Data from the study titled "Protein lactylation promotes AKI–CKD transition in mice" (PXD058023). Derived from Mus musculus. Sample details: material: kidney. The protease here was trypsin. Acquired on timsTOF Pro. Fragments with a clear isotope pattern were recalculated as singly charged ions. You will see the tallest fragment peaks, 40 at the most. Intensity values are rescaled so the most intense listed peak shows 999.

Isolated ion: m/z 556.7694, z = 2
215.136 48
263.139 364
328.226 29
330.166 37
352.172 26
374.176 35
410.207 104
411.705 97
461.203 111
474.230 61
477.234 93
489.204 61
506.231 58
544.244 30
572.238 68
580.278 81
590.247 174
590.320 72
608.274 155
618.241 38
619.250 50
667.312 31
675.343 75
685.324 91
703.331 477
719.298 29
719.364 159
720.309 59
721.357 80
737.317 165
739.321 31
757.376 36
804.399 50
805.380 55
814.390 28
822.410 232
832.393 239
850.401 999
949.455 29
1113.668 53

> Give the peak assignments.
b6 (850.40), b5 (703.33), y2 (263.14), b6-H2O (832.39), a6 (822.41), internal-EMDK(+86.04) (590.25), internal-MDK(+86.04)F (608.27), a4 (461.20), y3 (410.21), internal-DK(+86.04)F (477.23), b5-H2O (685.32), y5-H2O (721.36), a5 (675.34), b7²⁺ (474.23), b4 (489.20), a2 (215.14), internal-DK(+86.04) (330.17), b3 (374.18), b5²⁺ (352.17)

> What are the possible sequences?
LEMDK(+86.04)FPF
Conf.: highly likely, 90%

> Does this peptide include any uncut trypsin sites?
No.